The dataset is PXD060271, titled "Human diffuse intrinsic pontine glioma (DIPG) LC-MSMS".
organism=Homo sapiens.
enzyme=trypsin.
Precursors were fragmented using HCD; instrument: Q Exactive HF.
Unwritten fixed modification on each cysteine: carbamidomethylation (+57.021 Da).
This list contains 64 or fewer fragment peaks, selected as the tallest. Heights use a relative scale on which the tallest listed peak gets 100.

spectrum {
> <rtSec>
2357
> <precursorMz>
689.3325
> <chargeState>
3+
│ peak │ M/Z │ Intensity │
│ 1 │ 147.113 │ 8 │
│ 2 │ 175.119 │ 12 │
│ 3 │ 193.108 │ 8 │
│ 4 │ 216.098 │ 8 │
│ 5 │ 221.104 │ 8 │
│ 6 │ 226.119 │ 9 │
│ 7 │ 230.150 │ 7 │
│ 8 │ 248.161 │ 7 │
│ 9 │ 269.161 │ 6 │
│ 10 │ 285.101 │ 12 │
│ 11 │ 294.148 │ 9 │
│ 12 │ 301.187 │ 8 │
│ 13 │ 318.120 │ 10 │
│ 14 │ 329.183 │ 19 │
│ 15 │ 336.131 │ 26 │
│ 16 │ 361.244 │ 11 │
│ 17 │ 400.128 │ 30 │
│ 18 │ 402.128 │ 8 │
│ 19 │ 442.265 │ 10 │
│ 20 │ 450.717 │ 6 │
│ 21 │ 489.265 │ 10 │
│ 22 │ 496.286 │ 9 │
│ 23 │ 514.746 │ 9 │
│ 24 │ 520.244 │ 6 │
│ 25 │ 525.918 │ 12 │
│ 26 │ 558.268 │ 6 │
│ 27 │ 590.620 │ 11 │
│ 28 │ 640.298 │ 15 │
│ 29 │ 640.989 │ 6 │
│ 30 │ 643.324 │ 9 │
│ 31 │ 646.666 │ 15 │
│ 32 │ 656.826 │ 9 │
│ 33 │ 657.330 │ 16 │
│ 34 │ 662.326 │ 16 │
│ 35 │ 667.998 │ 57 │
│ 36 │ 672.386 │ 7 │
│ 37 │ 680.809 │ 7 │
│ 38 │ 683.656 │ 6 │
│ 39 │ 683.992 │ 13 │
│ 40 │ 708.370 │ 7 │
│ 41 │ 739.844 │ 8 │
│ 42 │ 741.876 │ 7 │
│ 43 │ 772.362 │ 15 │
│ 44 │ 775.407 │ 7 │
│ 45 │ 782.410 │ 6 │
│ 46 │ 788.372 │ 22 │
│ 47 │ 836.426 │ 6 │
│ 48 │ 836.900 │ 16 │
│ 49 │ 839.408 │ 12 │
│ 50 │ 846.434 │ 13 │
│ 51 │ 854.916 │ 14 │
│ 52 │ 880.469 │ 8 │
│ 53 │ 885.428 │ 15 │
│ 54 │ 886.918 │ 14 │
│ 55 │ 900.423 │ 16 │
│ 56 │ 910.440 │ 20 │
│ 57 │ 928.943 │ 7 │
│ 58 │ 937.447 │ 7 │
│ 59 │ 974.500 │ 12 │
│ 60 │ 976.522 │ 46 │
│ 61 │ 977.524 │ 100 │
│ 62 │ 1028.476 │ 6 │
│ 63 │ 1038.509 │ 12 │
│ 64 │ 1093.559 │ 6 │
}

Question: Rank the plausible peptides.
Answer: RPLEM[Oxidation]EQQQAYRPEM[Oxidation]K
P(correct): 99%

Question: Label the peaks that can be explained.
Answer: precursor-64^3 at 667.998; y7 at 910.440; b7 at 900.423; b6 at 772.362; b14^2 at 886.918; precursor-17^3+i at 683.992; y8 at 1038.509; y8-64 at 974.500; y6 at 839.408; b3-18^2 at 175.119; b8^2 at 514.746; y2 at 294.148; b4 at 496.286; b5 at 643.324; y1 at 147.113; y6-64 at 775.407; b6-64 at 708.370; y2-64 at 230.150; precursor-17^3 at 683.656; y4 at 520.244; b7-64 at 836.426; b8 at 1028.476; b7^2 at 450.717

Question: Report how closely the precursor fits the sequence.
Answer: A theoretical m/z of 689.3313 puts the error at +1.7 ppm.

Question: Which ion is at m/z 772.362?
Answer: The ion at m/z 772.362 is b6, corresponding to the first 6 residues (RPLEME), charge 1+.

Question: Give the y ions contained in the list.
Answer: y1, y2, y4, y6, y7 and y8.